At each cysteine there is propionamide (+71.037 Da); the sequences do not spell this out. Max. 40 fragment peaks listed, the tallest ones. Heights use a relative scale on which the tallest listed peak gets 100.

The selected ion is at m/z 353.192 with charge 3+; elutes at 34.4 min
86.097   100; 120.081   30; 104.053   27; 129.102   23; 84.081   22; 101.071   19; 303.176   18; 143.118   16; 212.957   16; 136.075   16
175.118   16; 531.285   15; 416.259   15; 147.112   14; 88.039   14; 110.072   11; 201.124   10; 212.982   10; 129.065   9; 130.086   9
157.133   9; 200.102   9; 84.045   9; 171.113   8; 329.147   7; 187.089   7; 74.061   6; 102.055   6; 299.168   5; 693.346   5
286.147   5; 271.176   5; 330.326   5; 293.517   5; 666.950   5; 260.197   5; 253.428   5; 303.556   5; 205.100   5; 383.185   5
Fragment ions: 175.118 is y1 | 303.176 is y2 | 416.259 is y3 | 531.285 is y4 | 129.065 is b2 | 200.102 is b3 | 299.168 is b4 | 286.147 is y2-NH3 | 101.071 is a2 | 271.176 is a4 | 84.045 is immonium E-H2O | 86.097 is immonium L/I | 88.039 is immonium D | 102.055 is immonium E
Possible sequences:
1. GAAVEVDLQR, probability 0.99
Molecular formula: C44H76N14O16 | Matched intensity: 46% | Source protein: UDP-glucuronosyltransferase (MGC152010, A0A3Q1MJX5) | Position in protein: 410-419 | Protein's organism: Bos taurus | Neutral mass: 1056.554 Da

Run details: The analysed material came from Bos taurus. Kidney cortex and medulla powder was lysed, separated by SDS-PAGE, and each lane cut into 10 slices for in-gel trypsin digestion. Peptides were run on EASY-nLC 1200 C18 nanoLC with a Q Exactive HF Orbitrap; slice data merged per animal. The sample: strain: German Holstein; material: kidney cortex and medulla; medium: total mixed ration, 15% crude protein. The protease here was trypsin. Instrument: Q Exactive HF.